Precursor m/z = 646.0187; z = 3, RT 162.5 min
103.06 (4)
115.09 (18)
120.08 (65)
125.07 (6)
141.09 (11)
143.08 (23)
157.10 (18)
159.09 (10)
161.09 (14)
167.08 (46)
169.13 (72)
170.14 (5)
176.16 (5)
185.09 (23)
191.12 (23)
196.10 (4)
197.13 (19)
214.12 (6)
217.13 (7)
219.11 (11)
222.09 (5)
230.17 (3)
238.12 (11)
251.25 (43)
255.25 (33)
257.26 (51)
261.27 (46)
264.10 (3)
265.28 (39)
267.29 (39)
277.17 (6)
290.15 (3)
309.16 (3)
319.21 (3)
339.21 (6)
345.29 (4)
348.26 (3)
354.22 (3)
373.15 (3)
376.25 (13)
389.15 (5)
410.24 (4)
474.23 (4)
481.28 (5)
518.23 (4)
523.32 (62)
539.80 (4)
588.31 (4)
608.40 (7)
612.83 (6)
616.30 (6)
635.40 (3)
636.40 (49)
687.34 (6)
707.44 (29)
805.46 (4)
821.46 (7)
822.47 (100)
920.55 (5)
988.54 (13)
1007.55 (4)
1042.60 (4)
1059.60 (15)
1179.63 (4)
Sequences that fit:
1. (tmtpro)-AFLADPSAFAAAAPVAAA	85%
Modified residues: a TMTpro tag on the N-terminus
Chemical formula: C84[13C]7H139N19[15N]2O25
Intensity explained: 34%
Bond coverage: 6 of 17
Order not fixed by the main ion series: P6-A16
Annotation:
- b5+, 822.47
- immonium F, 120.08
- b2+, 523.32
- b3+, 636.40
- b4+, 707.44
- y2+, 161.09
- b7-H2O+, 988.54
- b1+, 376.25
- a3+, 608.40
- internal PSAFA, 474.23
- a1+, 348.26
- internal AFA, 290.15

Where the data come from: The sample analysed here came from Cricetulus griseus. Experimental condition: run type: fraction series; strain: CHO-K1 GS; material: cells; extract: tryptic peptides, high pH reversed-phase fraction; fraction: fraction 3. Cleavage enzyme: trypsin. Source instrument: timsTOF Pro.